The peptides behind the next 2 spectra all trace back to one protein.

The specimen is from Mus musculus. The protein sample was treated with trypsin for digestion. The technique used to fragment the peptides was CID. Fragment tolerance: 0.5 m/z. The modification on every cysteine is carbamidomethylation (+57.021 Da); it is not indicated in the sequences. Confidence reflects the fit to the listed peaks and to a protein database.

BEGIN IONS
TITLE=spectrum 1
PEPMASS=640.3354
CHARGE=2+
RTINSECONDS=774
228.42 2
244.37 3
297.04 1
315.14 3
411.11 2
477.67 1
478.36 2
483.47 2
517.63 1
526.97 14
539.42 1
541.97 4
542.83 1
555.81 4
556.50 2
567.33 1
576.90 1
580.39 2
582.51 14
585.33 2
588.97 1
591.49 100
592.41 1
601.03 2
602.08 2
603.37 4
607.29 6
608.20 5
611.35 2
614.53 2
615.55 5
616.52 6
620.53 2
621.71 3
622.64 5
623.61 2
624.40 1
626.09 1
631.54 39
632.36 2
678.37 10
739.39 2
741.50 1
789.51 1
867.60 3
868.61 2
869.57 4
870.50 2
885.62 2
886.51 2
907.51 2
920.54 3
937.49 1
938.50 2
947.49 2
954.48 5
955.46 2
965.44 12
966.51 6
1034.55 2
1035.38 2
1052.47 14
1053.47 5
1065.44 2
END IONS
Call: VKSPETVKS(ph)PK
Certainty: very strong, 99%
Other possibilities: -
Ions assigned: 315.14 b3 | 411.11 y3 | 526.97 y9(2+) | 541.97 y10-98(2+) | 591.49 precursor-98(2+) | 631.54 precursor-18(2+) | 739.39 y6 | 867.60 y8-98 | 868.61 y8-98+i | 869.57 b8 | 870.50 b8+i | 938.50 b9-98 | 954.48 y9-98 | 955.46 y9-98+i | 965.44 y8 | 966.51 y8+i | 1034.55 y9-18 | 1035.38 y9-18+i | 1052.47 y9 | 1053.47 y9+i

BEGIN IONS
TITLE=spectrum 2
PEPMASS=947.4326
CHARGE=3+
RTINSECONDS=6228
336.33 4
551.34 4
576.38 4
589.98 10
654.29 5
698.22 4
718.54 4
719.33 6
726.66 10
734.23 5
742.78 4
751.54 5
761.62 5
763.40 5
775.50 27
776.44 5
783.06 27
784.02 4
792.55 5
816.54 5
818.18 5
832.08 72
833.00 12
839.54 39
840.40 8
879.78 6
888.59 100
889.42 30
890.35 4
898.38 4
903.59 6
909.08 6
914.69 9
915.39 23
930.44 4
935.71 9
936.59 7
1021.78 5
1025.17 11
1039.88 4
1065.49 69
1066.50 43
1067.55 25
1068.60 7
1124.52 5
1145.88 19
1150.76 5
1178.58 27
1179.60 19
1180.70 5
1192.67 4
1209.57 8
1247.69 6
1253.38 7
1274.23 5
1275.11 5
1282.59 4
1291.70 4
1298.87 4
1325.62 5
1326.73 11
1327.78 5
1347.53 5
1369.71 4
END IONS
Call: RRS(ph)LGDMS(ph)DEELLLPIDDYLAMK
Certainty: strong, 90%
Other possibilities: -
Ions assigned: 589.98 b9(2+) or y10(2+) | 654.29 b10(2+) | 726.66 b12-98(2+) | 775.50 b12(2+) | 783.06 b13-98(2+) | 832.08 y14(2+) or b13(2+) | 839.54 b14-98(2+) | 888.59 b14(2+) | 914.69 precursor-98(3+) | 1065.49 y9 | 1066.50 y9+i | 1124.52 y19(2+) | 1178.58 y10 | 1179.60 y10+i | 1209.57 b10-98 | 1291.70 y11 | 1298.87 b22-98(2+) | 1347.53 b22(2+)

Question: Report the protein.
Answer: Titin (Ttn, A2ASS6).